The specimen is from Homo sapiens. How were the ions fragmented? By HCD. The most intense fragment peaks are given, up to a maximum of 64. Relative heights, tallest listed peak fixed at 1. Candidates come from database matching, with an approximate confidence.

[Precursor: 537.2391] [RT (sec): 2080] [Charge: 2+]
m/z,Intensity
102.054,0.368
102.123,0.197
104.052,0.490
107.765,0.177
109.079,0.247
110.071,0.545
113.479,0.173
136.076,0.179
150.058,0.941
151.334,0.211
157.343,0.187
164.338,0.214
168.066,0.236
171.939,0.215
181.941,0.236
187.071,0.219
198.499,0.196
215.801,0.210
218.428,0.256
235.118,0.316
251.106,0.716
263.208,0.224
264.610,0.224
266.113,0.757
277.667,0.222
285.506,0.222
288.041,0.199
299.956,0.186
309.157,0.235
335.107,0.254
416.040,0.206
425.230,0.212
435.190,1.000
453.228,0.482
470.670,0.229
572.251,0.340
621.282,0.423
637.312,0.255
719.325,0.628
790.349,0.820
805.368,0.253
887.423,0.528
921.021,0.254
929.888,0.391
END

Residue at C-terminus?
M = methionine.

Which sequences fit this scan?
EGPAFHPSTM
P(correct): 99%

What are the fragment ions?
a1+ 102.054
M immonium 104.052
H immonium 110.071
y1+ 150.058
b2+ 187.071
int HP 235.118
y2+ 251.106
b3-H2O+ 266.113
y4+ 435.190
int PAFH 453.228
y5+ 572.251
b6-H2O+ 621.282
int PAFHPS 637.312
y6+ 719.325
y7+ 790.349
b8-H2O+ 805.368

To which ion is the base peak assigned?
You are looking at y4+ at m/z 435.190, which corresponds to the last 4 residues (PSTM), charge 1+.